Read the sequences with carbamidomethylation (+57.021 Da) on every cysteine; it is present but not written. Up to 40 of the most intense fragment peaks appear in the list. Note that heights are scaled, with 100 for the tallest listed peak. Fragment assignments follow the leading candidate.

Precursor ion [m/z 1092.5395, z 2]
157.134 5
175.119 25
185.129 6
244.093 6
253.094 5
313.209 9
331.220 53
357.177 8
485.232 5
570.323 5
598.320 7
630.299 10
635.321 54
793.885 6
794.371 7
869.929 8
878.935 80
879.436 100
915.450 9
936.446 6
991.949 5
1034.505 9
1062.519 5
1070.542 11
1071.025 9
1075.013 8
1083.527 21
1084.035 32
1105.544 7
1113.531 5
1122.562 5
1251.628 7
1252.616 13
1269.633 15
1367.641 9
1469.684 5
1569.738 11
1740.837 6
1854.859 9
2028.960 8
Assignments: a(2) 157.13; y(1) 175.12; b(2) 185.13; int(QD) 244.09; y(2)-H2O 313.21; y(2) 331.22; int(LQD) 357.18; b(5) 485.23; a(6) 570.32; b(6) 598.32; y(5)-NH3 630.30; y(11)++ 635.32; y(14)++ 793.89; y(16)-H2O++ 869.93; y(16)++ 878.94; y(16)++ isotope 879.44; b(9) 915.45; y(17)++ 936.45; y(9)-NH3 1034.51; b(10) 1062.52; p-H2O++ 1083.53; p-NH3++ 1084.04; y(10)-NH3 1105.54; y(10) 1122.56; y(11)-H2O 1251.63; y(11)-NH3 1252.62; y(11) 1269.63; y(12)-NH3 1367.64; y(14)-NH3 1569.74; y(17)-NH3 1854.86
Candidate peptides: {"ALQDGLTTDFASGFISNDRR": "highly likely"}
Chemical formula: C93H146N28O33
Monoisotopic mass: 2183.0607 Da
Error: +1.7 ppm
Bond coverage: 9 of 19
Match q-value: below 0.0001
Precursor neutral mass: 2183.064 Da
Residues the ladder does not order: A1-L2, T7-D9, A11-D18

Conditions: Digestion was done with trypsin. How were the ions fragmented? By HCD.